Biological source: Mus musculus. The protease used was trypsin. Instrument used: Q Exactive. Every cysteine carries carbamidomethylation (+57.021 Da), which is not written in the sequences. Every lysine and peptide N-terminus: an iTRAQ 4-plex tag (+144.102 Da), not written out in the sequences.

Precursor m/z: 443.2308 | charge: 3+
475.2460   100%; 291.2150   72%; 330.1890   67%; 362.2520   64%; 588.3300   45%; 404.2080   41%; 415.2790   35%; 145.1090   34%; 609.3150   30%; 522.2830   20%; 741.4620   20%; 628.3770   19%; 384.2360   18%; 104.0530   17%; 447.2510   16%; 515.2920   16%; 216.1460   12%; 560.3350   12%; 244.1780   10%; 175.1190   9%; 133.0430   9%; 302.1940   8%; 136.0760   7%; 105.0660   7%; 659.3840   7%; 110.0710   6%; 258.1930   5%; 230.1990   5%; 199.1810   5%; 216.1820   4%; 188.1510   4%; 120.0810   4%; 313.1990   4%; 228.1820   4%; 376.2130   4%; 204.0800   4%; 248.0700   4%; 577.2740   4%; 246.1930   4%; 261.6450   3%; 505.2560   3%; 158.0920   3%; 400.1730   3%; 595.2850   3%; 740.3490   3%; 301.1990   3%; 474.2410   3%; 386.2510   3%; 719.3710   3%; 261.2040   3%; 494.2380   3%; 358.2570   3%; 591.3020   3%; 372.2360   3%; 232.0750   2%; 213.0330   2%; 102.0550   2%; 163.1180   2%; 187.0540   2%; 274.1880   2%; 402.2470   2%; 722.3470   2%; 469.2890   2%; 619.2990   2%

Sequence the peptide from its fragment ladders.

Precursor at m/z 443.2308 and 3+, hence neutral mass 1326.671 Da.

y ladder, read from the C-terminal end, beginning with water plus a proton (19.018):
y1 291.2150: +272.1972 = K(+144.10)
y2 362.2520: +71.0370 = A
y3 522.2830: +160.0310 = C(+57.02)
y4 609.3150: +87.0320 = S
y5 740.3490: +131.0340 = M
MH+ minus the last y ion: 587.33 = a gap, not read here

b series read N-terminus first; origin at a proton (1.007):
b1 244.1780: +243.1707 = V with the terminal +144.10
b2 404.2080: +160.0300 = C(+57.02)
b3 475.2460: +71.0380 = A
b4 588.3300: +113.0840 = L/I
b5 719.3710: +131.0410 = M

Match = VCALMSCAK, mass (calc.) = 1326.670 Da. The mass differences alone cannot distinguish L from I.

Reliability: very high
Assigned peaks:
mz,ion
104.0530,immonium M
133.0430,immonium C(cam)
145.1090,tag ion
204.0800,internal-CA-CO
216.1820,a1+
232.0750,internal-CA
244.1780,b1+
248.0700,internal-SC
261.6450,y3++
274.1880,y1-NH3+
291.2150,y1+
362.2520,y2+
376.2130,a2+
404.2080,b2+
447.2510,a3+
475.2460,b3+
505.2560,y3-NH3+
522.2830,y3+
560.3350,a4+
588.3300,b4+
591.3020,y4-H2O+
609.3150,y4+
719.3710,b5+
722.3470,y5-H2O+
740.3490,y5+